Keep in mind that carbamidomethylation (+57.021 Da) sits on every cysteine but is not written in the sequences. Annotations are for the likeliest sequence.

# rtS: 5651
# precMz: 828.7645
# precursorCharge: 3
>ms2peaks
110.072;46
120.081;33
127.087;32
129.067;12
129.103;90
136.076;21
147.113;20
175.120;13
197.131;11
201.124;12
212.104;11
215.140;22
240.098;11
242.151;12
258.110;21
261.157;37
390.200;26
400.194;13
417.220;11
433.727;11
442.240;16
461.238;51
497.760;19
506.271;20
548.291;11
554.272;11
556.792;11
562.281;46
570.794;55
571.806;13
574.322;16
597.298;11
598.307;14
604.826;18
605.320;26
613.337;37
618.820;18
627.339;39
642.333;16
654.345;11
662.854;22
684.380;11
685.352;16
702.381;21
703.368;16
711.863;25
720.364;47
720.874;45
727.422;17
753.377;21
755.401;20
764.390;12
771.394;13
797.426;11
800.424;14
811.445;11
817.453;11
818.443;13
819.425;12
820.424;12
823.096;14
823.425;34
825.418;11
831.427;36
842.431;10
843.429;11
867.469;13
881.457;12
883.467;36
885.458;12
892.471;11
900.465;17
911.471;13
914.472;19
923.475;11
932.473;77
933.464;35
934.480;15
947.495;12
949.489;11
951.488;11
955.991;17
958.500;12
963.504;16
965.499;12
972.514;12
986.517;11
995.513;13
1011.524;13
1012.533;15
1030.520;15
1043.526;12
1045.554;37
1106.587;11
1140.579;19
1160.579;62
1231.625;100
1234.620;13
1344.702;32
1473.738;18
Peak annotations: 147.113 y1 +K, 261.157 y3 +GG, 390.200 y4 +E, 461.238 y5 +A, 574.322 y6 +I, 702.381 y7 +Q, 831.427 y8 +E, 932.473 y9 +T, 1045.554 y10 +L, 1160.579 y11 +D, 1231.625 y12 +A, 1344.702 y13 +I, 1473.738 y14 +E, 400.194 b3 +REN, 642.333 b5 +KN, 883.467 b7 +LQ, 442.240 b7^2, 1011.524 b8 +Q, 506.271 b8^2, 1140.579 b9 +E, 570.794 b9^2, 627.339 b10^2 +I, 662.854 b11^2 +A, 720.364 b12^2 +D, 955.991 b16^2, 1012.533 b17^2 +I, 129.103 y1-H2O, 684.380 y7-H2O, 685.352 y7-NH3, 914.472 y9-H2O, 433.727 b7-NH3^2, 497.760 b8-NH3^2, 562.281 b9-NH3^2, 618.820 b10-NH3^2, 654.345 b11-NH3^2, 711.863 b12-NH3^2, 823.096 parent-NH3^3, 197.131 internal LT-H2O, 215.140 internal LT, 240.098 internal QE-H2O, 242.151 internal LQ, 258.110 internal QE, 823.425 parent-NH3^3 iso1
Peptide call: RENKNLQQEIADLTEQIAEGGK
Confidence: near certain, 99%
Also possible: n/a
Theoretical neutral mass: 2483.2616 Da; Mass error: +4.1 ppm; Backbone bonds with an ion: 16 of 21; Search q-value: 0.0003; Observed mass: 2483.272 Da

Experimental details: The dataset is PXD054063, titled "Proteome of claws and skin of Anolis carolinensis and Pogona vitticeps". The study covers Anolis carolinensis and Pogona vitticeps. The study tests whether genes linked to claws (hair keratin homologs and epidermal differentiation complex genes EDYM1 and EDCCs) are expressed as proteins in lizard claws. Claws or claw-bearing toes and skin of the green anole and bearded dragon were compared by shotgun proteomics. Conditions of this sample: material: back skin. The enzyme used for digestion was trypsin. Instrument: Orbitrap Exploris 480 (fragmentation by HCD).